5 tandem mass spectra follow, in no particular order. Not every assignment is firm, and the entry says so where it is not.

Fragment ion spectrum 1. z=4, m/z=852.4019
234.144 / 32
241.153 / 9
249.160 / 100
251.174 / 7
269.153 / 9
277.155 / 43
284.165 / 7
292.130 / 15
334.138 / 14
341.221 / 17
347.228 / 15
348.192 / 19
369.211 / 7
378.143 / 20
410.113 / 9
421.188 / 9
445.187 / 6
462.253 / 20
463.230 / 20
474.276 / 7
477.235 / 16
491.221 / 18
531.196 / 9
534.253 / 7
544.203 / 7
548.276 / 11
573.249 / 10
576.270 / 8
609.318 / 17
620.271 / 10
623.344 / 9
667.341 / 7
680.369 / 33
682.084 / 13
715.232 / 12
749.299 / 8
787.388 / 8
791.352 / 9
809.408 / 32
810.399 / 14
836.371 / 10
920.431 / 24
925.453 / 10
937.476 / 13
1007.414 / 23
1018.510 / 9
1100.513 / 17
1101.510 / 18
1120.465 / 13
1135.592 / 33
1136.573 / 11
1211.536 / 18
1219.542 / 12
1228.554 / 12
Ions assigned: 234.144 = y2; 347.228 = y3; 462.253 = y4; 609.318 = y5; 680.369 = y6; 809.408 = y7; 937.476 = y8; 1100.513 = y9; 277.155 = b2; 348.192 = b3; 477.235 = b4; 925.453 = b16++; 920.431 = y8-NH3; 1211.536 = y11-NH3; 249.160 = a2; 292.130 = int YQ; 334.138 = int AFD; 1101.510 = y9 iso1
Match: YLAEVAC[Carbamidomethyl]GDDRKQTIENSQGAYQEAFDISK (fairly confident, 90%)
Mods: carbamidomethylation on C7

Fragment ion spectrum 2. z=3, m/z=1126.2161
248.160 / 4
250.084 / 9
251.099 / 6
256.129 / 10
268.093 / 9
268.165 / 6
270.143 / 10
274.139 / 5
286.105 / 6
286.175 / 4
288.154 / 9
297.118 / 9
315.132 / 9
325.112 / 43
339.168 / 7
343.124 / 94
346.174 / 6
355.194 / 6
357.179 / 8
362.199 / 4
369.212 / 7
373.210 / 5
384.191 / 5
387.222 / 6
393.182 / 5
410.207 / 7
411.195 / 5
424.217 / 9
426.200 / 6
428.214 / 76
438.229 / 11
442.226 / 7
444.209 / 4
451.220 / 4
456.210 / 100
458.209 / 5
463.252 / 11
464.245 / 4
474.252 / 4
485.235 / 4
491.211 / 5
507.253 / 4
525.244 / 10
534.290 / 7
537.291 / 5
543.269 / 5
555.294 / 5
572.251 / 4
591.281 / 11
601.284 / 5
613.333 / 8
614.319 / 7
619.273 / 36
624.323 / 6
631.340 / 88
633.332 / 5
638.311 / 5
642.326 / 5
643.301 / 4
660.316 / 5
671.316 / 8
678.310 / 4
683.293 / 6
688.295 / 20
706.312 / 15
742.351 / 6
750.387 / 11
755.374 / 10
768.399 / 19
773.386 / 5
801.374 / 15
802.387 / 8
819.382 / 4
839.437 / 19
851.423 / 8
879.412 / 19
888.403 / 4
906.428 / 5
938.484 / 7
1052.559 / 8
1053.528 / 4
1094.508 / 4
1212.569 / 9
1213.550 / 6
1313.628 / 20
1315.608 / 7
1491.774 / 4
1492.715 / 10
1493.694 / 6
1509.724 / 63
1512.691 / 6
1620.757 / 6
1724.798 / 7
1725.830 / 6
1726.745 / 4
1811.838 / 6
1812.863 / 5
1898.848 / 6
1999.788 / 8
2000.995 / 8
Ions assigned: 248.160 = y2; 362.199 = y3; 463.252 = y4; 534.290 = y5; 631.340 = y6; 768.399 = y7; 839.437 = y8; 1052.559 = y10; 1212.569 = y11; 1313.628 = y12; 1509.724 = y14; 755.374 = y14++; 1811.838 = y17; 286.105 = b3; 343.124 = b4; 456.210 = b5; 619.273 = b6; 706.312 = b7; 819.382 = b8; 906.428 = b9; 613.333 = y6-H2O; 614.319 = y6-NH3; 750.387 = y7-H2O; 1492.715 = y14-NH3; 1620.757 = y15-NH3; 268.093 = b3-H2O; 325.112 = b4-H2O; 688.295 = b7-H2O; 801.374 = b8-H2O; 888.403 = b9-H2O; 315.132 = a4; 428.214 = a5; 591.281 = a6; 678.310 = a7; 256.129 = int SSV-H2O; 268.165 = int SVV-H2O; 270.143 = int PAT; 274.139 = int SSV; 286.175 = int SVV; 288.154 = int SLS; 373.210 = int SSVV; 387.222 = int LSSV; 451.220 = int YSLS; 458.209 = int PVTC[Carbamidomethyl]; 485.235 = int PATNT; 572.251 = int PVTC[Carbamidomethyl]N; 671.316 = int PVTC[Carbamidomethyl]NV
Match: [Gln->pyro-Glu]-QSSGLYSLSSVVSVTSSSQPVTC[Carbamidomethyl]NVAHPATNTK (confident, 99%)
Mods: cyclisation to pyroglutamate on the N-terminus and carbamidomethylation on C23

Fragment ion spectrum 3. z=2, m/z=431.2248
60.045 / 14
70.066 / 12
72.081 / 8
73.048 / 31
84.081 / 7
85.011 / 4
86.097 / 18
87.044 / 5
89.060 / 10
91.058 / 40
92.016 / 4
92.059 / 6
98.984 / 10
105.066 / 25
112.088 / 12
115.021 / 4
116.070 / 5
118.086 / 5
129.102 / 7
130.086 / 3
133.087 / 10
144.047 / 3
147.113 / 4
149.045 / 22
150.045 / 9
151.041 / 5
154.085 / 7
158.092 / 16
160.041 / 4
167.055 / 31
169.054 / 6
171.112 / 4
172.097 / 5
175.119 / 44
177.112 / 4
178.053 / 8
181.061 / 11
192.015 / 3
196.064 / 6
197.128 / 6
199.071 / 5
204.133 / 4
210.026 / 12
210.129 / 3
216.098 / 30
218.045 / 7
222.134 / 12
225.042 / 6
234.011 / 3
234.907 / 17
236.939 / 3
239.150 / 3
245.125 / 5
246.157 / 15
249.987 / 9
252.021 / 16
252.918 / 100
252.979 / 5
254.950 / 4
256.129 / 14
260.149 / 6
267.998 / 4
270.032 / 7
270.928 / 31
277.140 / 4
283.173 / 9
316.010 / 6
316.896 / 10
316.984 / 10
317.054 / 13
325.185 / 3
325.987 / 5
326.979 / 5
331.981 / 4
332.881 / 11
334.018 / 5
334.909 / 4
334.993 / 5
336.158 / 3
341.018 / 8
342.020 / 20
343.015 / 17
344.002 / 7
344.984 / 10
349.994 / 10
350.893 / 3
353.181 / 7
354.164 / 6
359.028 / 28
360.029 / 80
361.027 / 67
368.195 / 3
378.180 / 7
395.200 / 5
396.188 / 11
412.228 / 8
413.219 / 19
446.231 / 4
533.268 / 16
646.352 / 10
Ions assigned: 175.119 = y1; 246.157 = y2; 446.231 = y4; 533.268 = y5; 646.352 = y6; 216.098 = b2; 158.092 = y1-NH3; 199.071 = b2-NH3; 60.045 = a1; 86.097 = immonium L/I; 112.088 = immonium R-NH3
Match: SQISAEAR (fairly confident, 90%)
Mods: none

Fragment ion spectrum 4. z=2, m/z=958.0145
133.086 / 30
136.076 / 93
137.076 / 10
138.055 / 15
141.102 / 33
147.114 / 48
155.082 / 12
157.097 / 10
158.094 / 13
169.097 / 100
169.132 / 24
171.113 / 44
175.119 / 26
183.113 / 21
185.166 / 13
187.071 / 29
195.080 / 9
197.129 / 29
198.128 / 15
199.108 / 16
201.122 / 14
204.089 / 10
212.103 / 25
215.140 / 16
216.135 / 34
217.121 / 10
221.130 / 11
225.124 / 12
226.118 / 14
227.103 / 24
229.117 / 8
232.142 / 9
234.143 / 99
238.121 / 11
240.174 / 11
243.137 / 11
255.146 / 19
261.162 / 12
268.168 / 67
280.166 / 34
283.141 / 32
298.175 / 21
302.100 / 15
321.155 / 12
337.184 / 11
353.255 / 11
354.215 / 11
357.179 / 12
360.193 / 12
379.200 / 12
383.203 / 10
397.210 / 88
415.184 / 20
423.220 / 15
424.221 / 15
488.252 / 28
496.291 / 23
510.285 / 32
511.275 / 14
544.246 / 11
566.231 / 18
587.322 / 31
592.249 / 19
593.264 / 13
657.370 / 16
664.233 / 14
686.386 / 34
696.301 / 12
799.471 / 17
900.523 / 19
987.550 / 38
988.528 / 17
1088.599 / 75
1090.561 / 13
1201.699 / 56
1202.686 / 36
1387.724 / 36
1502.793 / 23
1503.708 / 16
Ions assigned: 175.119 = y1; 232.142 = y2; 360.193 = y3; 488.252 = y4; 587.322 = y5; 686.386 = y6; 799.471 = y7; 900.523 = y8; 987.550 = y9; 1088.599 = y10; 1201.699 = y11; 1387.724 = y13; 1502.793 = y14; 171.113 = b2; 158.094 = y1-NH3
Match: LGELDGEITSTLVVQQGR (confident, 99%)
Mods: none

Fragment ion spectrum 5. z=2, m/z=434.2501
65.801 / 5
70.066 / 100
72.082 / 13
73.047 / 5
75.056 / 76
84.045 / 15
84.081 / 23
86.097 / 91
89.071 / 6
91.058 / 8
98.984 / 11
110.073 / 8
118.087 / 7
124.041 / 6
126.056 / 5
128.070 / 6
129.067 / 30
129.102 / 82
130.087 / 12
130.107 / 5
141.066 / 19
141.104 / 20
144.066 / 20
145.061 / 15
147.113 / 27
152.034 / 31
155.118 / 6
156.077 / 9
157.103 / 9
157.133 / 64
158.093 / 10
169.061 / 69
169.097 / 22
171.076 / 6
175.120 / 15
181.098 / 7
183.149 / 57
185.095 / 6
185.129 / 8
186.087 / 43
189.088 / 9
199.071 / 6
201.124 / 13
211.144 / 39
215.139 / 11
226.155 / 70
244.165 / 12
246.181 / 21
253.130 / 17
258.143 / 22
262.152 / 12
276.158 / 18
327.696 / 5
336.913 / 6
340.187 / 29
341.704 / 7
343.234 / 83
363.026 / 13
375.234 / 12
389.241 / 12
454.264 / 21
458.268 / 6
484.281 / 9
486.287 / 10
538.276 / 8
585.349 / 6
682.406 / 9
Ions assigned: 147.113 = y1; 244.165 = y2; 343.234 = y3; 458.268 = y4; 226.155 = b2; 129.102 = y1-H2O; 130.087 = y1-NH3; 70.066 = immonium P; 72.082 = immonium V; 84.081 = immonium K-NH3; 130.107 = y1-H2O iso1
Match: KPSPDVPK (doubtful, 35%) / none of these (leaning, 65%)

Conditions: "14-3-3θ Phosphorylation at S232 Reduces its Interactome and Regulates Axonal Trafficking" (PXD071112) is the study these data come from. Species of origin: Mus musculus. Digestion of the proteins employed trypsin. These are HCD spectra acquired on LTQ Orbitrap Velos.